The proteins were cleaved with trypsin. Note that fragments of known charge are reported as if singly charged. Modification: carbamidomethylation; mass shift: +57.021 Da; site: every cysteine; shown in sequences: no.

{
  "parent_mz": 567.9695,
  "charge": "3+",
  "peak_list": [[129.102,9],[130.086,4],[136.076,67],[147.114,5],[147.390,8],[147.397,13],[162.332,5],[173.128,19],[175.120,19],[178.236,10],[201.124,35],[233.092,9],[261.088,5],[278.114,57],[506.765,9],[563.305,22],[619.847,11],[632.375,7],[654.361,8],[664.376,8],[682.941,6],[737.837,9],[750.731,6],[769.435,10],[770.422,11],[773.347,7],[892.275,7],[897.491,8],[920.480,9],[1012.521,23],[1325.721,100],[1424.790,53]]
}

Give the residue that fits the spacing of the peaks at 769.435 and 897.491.
That is a gap of 128.056, so it matches glutamine (Q) (residue mass 128.059).

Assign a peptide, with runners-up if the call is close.
YNVSLLDQHSELKR (0.99)

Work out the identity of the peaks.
{"1325.721": "y11", "136.076": "immonium Y", "278.114": "b2", "1424.790": "y12", "201.124": "int(SL)", "1012.521": "y8", "563.305": "y9^2", "175.120": "y1", "173.128": "int(SL-CO)", "619.847": "y10^2", "769.435": "y6", "506.765": "y8^2", "897.491": "y7", "654.361": "y11-H2O^2", "632.375": "y5", "261.088": "b2-NH3"}

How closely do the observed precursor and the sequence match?
Expected m/z 567.9688; deviation +1.2 ppm.